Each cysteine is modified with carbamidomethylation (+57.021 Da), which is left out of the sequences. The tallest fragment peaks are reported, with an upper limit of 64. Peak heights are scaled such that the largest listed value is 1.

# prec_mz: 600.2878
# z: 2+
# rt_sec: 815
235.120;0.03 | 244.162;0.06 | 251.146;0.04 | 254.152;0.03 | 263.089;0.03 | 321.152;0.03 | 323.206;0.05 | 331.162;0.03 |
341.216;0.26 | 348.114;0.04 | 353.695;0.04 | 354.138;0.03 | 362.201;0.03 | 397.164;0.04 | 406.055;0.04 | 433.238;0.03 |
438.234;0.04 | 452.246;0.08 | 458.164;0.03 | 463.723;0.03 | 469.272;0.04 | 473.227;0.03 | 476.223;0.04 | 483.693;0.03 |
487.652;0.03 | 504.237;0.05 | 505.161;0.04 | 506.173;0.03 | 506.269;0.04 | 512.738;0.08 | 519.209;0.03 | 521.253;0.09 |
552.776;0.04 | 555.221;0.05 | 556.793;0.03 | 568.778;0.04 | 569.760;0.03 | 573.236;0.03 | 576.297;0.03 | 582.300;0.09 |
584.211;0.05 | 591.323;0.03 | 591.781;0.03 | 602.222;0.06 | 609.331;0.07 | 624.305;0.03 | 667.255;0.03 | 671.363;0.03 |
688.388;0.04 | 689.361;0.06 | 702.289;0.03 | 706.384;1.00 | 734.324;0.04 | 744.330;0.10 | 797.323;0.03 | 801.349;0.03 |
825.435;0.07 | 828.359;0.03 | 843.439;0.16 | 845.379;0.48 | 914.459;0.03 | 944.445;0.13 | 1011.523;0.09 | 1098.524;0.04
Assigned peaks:
244.162  y2
323.206  y3-H2O
341.216  y3
438.234  b5-H2O
452.246  y4-NH3
463.723  y8-H2O++
469.272  y4
512.738  y9-NH3++
521.253  y9++
591.781  precursor-NH3++
744.330  y6
828.359  y7-NH3
845.379  y7
944.445  y8
1098.524  y10
Hits:
  TGPVTCDQPPK	0.99
Modified residues: only the fixed ones; Formula: C50H82N14O18S; Error: -3.5 ppm; Cleavages seen: 8 of 10; Observed mass: 1198.561 Da; Order not fixed by the main ion series: C6-D7, P10-K11

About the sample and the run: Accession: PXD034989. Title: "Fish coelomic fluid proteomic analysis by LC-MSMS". The digestion used trypsin. Spectrometer: timsTOF Pro.